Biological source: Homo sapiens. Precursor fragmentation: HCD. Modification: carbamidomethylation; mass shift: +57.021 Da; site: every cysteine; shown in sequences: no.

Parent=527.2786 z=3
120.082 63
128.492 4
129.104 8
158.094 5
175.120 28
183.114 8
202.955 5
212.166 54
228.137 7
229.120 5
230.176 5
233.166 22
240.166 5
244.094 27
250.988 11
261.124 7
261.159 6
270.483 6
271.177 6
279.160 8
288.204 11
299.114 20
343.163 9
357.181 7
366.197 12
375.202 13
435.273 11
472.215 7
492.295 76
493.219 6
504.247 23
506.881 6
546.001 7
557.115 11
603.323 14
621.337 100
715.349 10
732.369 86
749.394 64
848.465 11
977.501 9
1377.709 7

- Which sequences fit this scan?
  1) FLNEVEVQEGFLR 99%

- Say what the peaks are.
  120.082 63 immonium F
128.492 4 none
129.104 8 none
158.094 5 y1-NH3
175.120 28 y1
183.114 8 none
202.955 5 none
212.166 54 none
228.137 7 int LN
229.120 5 int EV
230.176 5 none
233.166 22 a2
240.166 5 none
244.094 27 int NE
250.988 11 none
261.124 7 none
261.159 6 b2
270.483 6 none
271.177 6 y2-NH3
279.160 8 none
288.204 11 y2
299.114 20 none
343.163 9 int NEV
357.181 7 int LNE
366.197 12 y6-H2O^2
375.202 13 b3
435.273 11 y3
472.215 7 none
492.295 76 y4
493.219 6 none
504.247 23 b4
506.881 6 none
546.001 7 none
557.115 11 none
603.323 14 b5
621.337 100 y5
715.349 10 none
732.369 86 b6
749.394 64 y6
848.465 11 y7
977.501 9 y8
1377.709 7 none

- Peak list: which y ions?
  y1, y2, y3, y4, y5, y6, y7 and y8.

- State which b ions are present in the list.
  b2, b3, b4, b5 and b6.

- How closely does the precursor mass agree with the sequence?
  Calculated m/z: 527.2753; error: +6.2 ppm.

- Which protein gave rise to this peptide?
  Activating signal cointegrator 1 complex subunit 1 (ASCC1, Q8N9N2), residues 168 to 180.